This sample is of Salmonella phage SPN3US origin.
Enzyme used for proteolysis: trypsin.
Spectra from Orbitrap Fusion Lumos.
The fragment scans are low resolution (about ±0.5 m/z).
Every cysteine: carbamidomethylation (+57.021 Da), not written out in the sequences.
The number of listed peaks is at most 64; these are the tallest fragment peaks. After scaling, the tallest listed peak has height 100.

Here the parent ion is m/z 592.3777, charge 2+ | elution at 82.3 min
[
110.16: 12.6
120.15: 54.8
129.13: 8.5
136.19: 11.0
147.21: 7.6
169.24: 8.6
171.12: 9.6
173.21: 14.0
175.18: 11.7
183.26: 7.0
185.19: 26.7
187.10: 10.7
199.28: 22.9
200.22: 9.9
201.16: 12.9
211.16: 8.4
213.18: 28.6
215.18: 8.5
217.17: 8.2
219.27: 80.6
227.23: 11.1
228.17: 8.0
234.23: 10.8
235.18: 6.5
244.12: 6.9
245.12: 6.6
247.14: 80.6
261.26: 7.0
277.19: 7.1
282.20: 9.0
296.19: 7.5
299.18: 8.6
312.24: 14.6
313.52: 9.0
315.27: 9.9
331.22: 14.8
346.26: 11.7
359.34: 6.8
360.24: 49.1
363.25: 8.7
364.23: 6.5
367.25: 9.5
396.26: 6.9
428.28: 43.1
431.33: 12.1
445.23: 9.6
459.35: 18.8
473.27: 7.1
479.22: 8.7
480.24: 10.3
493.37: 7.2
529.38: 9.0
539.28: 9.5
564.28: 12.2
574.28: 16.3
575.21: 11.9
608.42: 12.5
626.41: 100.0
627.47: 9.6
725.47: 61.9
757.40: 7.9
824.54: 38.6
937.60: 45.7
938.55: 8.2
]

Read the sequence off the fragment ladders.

Precursor neutral mass is 1182.741 Da (m/z 592.3777, charge state 2+).

y ions: C-terminus first, starting mass water plus a proton (19.018):
y1 147.21: +128.19 = K/Q
y3 331.22: +184.01 = possibly A + L/I, or P + S
y4 428.28: +97.06 = P
y5 529.38: +101.10 = T
y6 626.41: +97.03 = P
y7 725.47: +99.06 = V
y8 824.54: +99.07 = V
y9 937.60: +113.06 = L/I
Last y ion to MH+: 246.15 = possibly D + M, or F + V, or M(+15.99) + V

b ions in order from the N-terminus, measured from a proton (1.007):
b2 247.14: +246.13 = possibly D + M, or F + V, or M(+15.99) + V
b3 360.24: +113.10 = L/I
b4 459.35: +99.11 = V

These singly charged ions give only part of the sequence: [gap 246.13]LVVPTP[gap 184.01](K/Q). I and L are not distinguished.

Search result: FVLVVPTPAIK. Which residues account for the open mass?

FV accounts for the 246.13 gap (calc. 246.137).
AI accounts for the 184.01 gap (calc. 184.121).
Total: 1182.738 Da calculated, 1182.741 Da from the precursor.

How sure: confident
Peak labels:
- 129.13: y(1)-H2O
- 147.21: y(1)
- 219.27: a(2)
- 247.14: b(2)
- 331.22: y(3)
- 360.24: b(3)
- 363.25: y(7)(2+)
- 428.28: y(4)
- 431.33: a(4)
- 459.35: b(4)
- 529.38: y(5)
- 608.42: y(6)-H2O
- 626.41: y(6)
- 627.47: y(6) 13C
- 725.47: y(7)
- 824.54: y(8)
- 937.60: y(9)
- 938.55: y(9) 13C